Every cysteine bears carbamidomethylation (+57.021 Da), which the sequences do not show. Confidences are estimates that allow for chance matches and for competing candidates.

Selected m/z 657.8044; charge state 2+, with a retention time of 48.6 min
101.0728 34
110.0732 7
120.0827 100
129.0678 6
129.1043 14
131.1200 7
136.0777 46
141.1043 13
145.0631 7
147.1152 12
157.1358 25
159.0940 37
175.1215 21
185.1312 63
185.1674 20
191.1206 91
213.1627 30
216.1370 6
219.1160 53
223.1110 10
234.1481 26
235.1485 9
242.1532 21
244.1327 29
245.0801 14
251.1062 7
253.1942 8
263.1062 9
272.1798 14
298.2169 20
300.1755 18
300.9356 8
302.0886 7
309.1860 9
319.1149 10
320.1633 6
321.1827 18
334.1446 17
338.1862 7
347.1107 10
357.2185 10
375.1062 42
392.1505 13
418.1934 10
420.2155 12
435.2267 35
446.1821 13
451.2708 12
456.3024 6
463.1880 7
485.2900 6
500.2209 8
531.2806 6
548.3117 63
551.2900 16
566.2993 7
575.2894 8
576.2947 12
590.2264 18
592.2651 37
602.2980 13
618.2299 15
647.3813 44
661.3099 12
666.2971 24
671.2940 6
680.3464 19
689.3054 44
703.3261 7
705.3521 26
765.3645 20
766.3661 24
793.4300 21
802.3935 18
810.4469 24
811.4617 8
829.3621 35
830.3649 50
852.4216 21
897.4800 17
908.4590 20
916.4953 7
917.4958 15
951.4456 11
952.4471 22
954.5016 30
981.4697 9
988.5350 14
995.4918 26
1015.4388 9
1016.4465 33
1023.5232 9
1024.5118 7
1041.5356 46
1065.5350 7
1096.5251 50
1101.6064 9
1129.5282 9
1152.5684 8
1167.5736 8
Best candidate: AFDEFLGDADSK
Certainty: 99%
Also possible: nothing close
Mods: none; Monoisotopic mass: 1313.5776 Da; Precursor mass error: +12.7 ppm; Bond coverage: 8 of 11; Protein match: Putative transcriptional regulator, TetR family (BTBSAS_160026, A0A1D2JTL8); Location: 101-112; Order not shown by the fragments: A1-F2, G7-D8, A9-D10
Peak identities:
- y1 +K, 147.1152
- y2 +S, 234.1481
- y4 +AD, 420.2155
- y6 +GD, 592.2651
- y7 +L, 705.3521
- y8 +F, 852.4216
- y9 +E, 981.4697
- b2 +AF, 219.1160
- b3 +D, 334.1446
- b4 +E, 463.1880
- y1-18, 129.1043
- y2-18, 216.1370
- a2, 191.1206
- int FDE, 392.1505
- imm F, 120.0827
Probably co-isolated: FATSDLNDLYR (2+, m/z 657.83): y1 175.1215, b3 320.1633, y2 338.1862, y3 451.2708, y4 566.2993, y5 680.3464, y6 793.4300, y7 908.4590, y8 995.4918, y10 1167.5736

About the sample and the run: Experimental condition: material: bacterial cells; medium: meat simulation medium; time: exponential growth phase. Enzyme used for proteolysis: trypsin. Tandem mass spectra were obtained on Q Exactive HF-X by means of HCD fragmentation.